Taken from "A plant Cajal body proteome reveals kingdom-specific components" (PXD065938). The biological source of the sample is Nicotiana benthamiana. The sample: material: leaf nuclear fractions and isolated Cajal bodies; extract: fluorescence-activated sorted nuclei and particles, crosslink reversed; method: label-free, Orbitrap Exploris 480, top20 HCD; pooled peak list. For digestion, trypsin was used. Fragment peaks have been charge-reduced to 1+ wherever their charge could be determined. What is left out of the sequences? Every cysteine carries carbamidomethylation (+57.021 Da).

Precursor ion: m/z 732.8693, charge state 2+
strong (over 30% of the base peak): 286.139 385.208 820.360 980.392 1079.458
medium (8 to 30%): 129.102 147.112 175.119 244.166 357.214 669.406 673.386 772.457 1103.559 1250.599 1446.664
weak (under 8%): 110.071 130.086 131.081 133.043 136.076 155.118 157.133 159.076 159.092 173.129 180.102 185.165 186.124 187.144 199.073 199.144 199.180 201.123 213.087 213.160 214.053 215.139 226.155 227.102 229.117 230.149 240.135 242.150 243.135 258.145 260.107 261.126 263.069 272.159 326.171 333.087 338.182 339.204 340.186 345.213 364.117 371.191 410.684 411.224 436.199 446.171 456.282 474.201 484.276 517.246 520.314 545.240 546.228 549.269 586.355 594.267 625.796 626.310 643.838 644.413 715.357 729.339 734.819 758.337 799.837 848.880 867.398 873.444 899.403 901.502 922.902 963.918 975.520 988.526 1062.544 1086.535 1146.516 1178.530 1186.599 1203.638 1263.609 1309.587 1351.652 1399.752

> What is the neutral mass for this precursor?
Neutral mass: 1463.724 Da; formula: (m/z − 1.00728) × 2.

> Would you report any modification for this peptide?
Yes. Mods: oxidation on M3.

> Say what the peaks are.
y1 +K = 147.11; y2 +P = 244.17; y3 +T = 345.21; y5 +LQ = 586.36; y6 +S = 673.39; y7 +V = 772.46; y8 +E = 901.50; y9 +S = 988.53; y10 +D = 1103.56; y11 +M(ox) = 1250.60; y11++ = 625.80; y12 +T = 1351.65; b2 +LT = 215.14; y1-H2O = 129.10; y1-NH3 = 130.09; y2-H2O = 226.16; y10-NH3 = 1086.54; y11-CH4SO = 1186.60; b5-H2O = 546.23; a2 = 187.14

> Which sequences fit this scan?
1) LTM(ox)DSEVSLQTPK (prob. 0.99)

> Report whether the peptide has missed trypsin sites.
There are none.

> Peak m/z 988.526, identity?
The annotation at m/z 988.526 is y9, which stands for the last 9 residues (SEVSLQTPK), charge 1+.

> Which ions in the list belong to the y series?
y1, y2, y3, y5, y6, y7, y8, y9, y10, y11 and y12.

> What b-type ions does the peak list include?
b2.